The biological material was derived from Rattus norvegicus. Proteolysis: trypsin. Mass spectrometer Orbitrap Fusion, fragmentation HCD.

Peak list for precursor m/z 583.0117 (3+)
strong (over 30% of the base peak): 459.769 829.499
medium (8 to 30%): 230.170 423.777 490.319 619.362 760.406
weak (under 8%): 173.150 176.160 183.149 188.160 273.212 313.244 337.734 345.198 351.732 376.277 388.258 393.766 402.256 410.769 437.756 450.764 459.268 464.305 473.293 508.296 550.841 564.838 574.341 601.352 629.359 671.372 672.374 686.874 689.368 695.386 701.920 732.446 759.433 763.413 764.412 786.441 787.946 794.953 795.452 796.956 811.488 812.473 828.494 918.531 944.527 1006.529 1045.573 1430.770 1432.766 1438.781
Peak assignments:
mz,ion
376.277,y1
490.319,y2
619.362,y3
732.446,y4
829.499,y5
944.527,y6
1045.573,y7
701.920,y8(2+)
345.198,b1
351.732,b2(2+)
402.256,b3(2+)
918.531,b4
459.769,b4(2+)
508.296,b5(2+)
564.838,b6(2+)
629.359,b7(2+)
473.293,y2-NH3
601.352,y3-H2O
811.488,y5-H2O
812.473,y5-NH3
450.764,b4-H2O(2+)
574.341,K[+229.1629]TD internal
230.170,intact tag
Best candidate: [+229.1629]-DK[+229.1629]TDPLENK[+229.1629], probability 99%
Monoisotopic mass: 1746.0132 Da
Matched intensity: 70%
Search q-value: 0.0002
Protein match: Calcium/calmodulin-dependent protein kinase type IV (Camk4, P13234)
Protein's organism: Rattus norvegicus
Measured neutral mass: 1746.013 Da
Order taken from the database: none